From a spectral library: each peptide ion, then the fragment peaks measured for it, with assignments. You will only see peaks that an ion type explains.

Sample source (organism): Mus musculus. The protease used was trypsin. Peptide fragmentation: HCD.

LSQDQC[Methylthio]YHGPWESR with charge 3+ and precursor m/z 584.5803
• 173.128[40.9%] <a_2>
• 175.119[20.7%] <y_1>
• 201.123[31.2%] <b_2>
• 262.151[26.8%] <y_2>
• 434.707[20.9%] <y_7(2+)>
• 646.252[26.1%] <y_10-NH3(2+)>
• 654.766[13.9%] <y_10(2+)>
• 655.268[17.0%] <y_10(2+) M+1>
• 674.326[25.2%] <y_5>
• 712.279[45.5%] <y_11(2+)>
• 731.346[76.8%] <y_6>
• 767.305[14.6%] <y_12-H2O(2+)>
• 767.796[43.7%] <y_12-NH3(2+)>
• 776.307[22.0%] <y_12(2+)>
• 776.809[25.7%] <y_12(2+) M+1>
• 819.825[83.3%] <y_13(2+)>
• 820.325[100.0%] <y_13(2+) M+1>
• 868.408[37.7%] <y_7>
Match confidence: 99%

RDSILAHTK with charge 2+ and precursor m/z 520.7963
• 84.081[20.0%] <imm(K-NH3)>
• 110.072[69.4%] <imm(H)>
• 129.102[31.8%] <y_1-H2O>
• 130.086[10.1%] <y_1-NH3>
• 147.112[21.1%] <y_1>
• 230.150[11.3%] <y_2-H2O>
• 239.115[8.9%] <int HT>
• 248.160[42.2%] <y_2>
• 367.210[9.1%] <y_3-H2O>
• 397.218[44.1%] <b_7(2+)>
• 447.743[42.8%] <b_8(2+)>
• 456.257[5.7%] <y_4>
• 511.790[100.0%] <precursor-H2O(2+)>
• 585.336[10.8%] <b_5>
• 656.374[71.2%] <b_6>
• 765.437[13.3%] <a_7>
• 793.432[25.9%] <b_7>
Match confidence: 98%

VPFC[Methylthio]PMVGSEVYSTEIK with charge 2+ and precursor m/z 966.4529
• 147.113[10.5%] <y_1>
• 157.097[25.2%] <int VG>
• 169.133[32.9%] <a_2>
• 197.128[44.4%] <b_2>
• 217.134[25.6%] <int PF-CO>
• 245.128[41.0%] <int PF>
• 344.197[28.7%] <b_3>
• 394.126[41.8%] <int PFC[Methylthio]>
• 493.194[19.9%] <b_4>
• 577.319[17.5%] <y_5>
• 740.384[26.7%] <y_6>
• 1112.547[74.7%] <y_10>
• 1192.512[11.0%] <b_11>
• 1211.619[26.7%] <y_11>
• 1342.662[9.5%] <y_12>
• 1439.710[100.0%] <y_13>
• 1588.708[24.5%] <y_14>
• 1735.765[23.9%] <y_15>
Match confidence: 99%

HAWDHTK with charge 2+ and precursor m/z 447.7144
• 74.061[3.8%] <imm(T)>
• 84.081[18.8%] <imm(K-NH3)>
• 101.108[3.2%] <imm(K)>
• 110.072[100.0%] <imm(H)>
• 129.102[20.4%] <y_1-H2O>
• 130.086[11.4%] <y_1-NH3>
• 147.113[15.4%] <y_1>
• 181.108[21.4%] <a_2>
• 209.103[38.4%] <b_2>
• 230.150[3.8%] <y_2-H2O>
• 239.114[5.5%] <int HT>
• 248.161[12.0%] <y_2>
• 324.138[12.9%] <b_5(2+)>
• 365.656[4.5%] <b_6-H2O(2+)>
• 367.209[8.7%] <y_3-H2O>
• 374.661[8.3%] <b_6(2+)>
• 385.219[11.7%] <y_3>
• 438.710[24.9%] <precursor-H2O(2+)>
• 439.173[3.1%] <int WDH>
• 510.210[15.6%] <b_4>
• 647.270[3.5%] <b_5>
• 686.327[8.3%] <y_5>
• 757.363[8.1%] <y_6>
Match confidence: 99%